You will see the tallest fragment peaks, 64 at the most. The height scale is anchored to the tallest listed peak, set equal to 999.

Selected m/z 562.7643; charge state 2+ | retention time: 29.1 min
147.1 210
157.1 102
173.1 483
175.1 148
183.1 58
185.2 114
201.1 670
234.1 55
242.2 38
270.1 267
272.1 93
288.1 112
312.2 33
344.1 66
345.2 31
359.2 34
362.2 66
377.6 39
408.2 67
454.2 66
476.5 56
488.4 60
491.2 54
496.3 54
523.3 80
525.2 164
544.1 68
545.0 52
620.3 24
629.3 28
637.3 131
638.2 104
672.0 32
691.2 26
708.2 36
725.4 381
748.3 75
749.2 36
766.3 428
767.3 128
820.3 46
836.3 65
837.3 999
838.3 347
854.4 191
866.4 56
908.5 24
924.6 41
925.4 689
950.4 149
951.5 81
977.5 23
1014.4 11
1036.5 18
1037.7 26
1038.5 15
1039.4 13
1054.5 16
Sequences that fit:
  SSIAENDNFK - 0.99
Modifications: none; Molecular formula: C47H73N13O19; Matched intensity: 46%; Cleavages seen: 7 of 9; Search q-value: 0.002; Protein match: Vitellogenin 2 (vtg2, Q1MTC4); Residues: 1203-1212
Peak annotations:
147.1 210 (y1)
157.1 102 (b2-18)
173.1 483 (unknown)
175.1 148 (b2)
183.1 58 (unknown)
185.2 114 (unknown)
201.1 670 (unknown)
234.1 55 (unknown)
242.2 38 (unknown)
270.1 267 (b3-18)
272.1 93 (unknown)
288.1 112 (b3)
312.2 33 (unknown)
344.1 66 (unknown)
345.2 31 (unknown)
359.2 34 (b4)
362.2 66 (unknown)
377.6 39 (unknown)
408.2 67 (y3)
454.2 66 (unknown)
476.5 56 (unknown)
488.4 60 (b5)
491.2 54 (unknown)
496.3 54 (unknown)
523.3 80 (y4)
525.2 164 (unknown)
544.1 68 (unknown)
545.0 52 (unknown)
620.3 24 (y5-17)
629.3 28 (unknown)
637.3 131 (y5)
638.2 104 (unknown)
672.0 32 (unknown)
691.2 26 (unknown)
708.2 36 (unknown)
725.4 381 (unknown)
748.3 75 (y6-18)
749.2 36 (unknown)
766.3 428 (y6)
767.3 128 (y6 iso1)
820.3 46 (y7-17)
836.3 65 (unknown)
837.3 999 (y7)
838.3 347 (y7 iso1)
854.4 191 (unknown)
866.4 56 (unknown)
908.5 24 (unknown)
924.6 41 (unknown)
925.4 689 (unknown)
950.4 149 (y8)
951.5 81 (y8 iso1)
977.5 23 (unknown)
1014.4 11 (unknown)
1036.5 18 (unknown)
1037.7 26 (unknown)
1038.5 15 (unknown)
1039.4 13 (unknown)
1054.5 16 (unknown)

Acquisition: Source organism: Danio rerio. Sample conditions: material: extracellular vesicles. Cleavage enzyme: trypsin. Data were collected with HCD fragmentation on LTQ Orbitrap. MS2 resolution: low (0.5 m/z tolerance).